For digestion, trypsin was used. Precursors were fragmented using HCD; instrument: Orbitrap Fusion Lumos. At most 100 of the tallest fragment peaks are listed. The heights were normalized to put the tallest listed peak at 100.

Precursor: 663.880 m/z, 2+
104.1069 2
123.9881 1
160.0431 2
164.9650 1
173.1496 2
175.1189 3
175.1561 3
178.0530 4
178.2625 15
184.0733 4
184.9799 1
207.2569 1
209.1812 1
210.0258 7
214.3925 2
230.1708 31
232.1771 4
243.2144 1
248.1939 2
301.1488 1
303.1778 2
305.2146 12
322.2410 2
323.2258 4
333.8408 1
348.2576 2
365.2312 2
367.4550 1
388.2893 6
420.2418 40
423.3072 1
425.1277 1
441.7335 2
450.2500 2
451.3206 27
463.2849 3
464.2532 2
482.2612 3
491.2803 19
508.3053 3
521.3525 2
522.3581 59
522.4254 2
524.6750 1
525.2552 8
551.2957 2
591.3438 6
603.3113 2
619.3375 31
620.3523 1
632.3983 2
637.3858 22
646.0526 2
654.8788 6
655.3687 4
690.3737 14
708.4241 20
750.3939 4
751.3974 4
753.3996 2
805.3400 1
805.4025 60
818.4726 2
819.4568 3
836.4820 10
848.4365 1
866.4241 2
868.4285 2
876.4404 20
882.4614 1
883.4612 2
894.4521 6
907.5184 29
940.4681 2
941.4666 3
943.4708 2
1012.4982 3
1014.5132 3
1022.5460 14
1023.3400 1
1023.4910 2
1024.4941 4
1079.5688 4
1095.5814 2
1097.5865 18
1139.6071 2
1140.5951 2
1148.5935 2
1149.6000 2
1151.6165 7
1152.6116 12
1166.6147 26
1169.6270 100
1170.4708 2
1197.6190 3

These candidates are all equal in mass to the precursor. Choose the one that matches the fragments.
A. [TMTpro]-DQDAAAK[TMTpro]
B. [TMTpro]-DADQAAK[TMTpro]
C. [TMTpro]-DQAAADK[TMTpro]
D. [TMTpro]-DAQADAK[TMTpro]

Best fit: D

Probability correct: 0.99
Ions assigned: whole tag 305.2146; b1 420.2418; y1 451.3206; a2 463.2849; b2 491.2803; y2 522.3581; a3 591.3438; b3 619.3375; y3-NH3 620.3523; y3 637.3858; precursor-H2O²⁺ 654.8788; precursor-NH3²⁺ 655.3687; b4 690.3737; y4 708.4241; b5 805.4025; y5-H2O 818.4726; y5-NH3 819.4568; y5 836.4820; b6 876.4404; y6 907.5184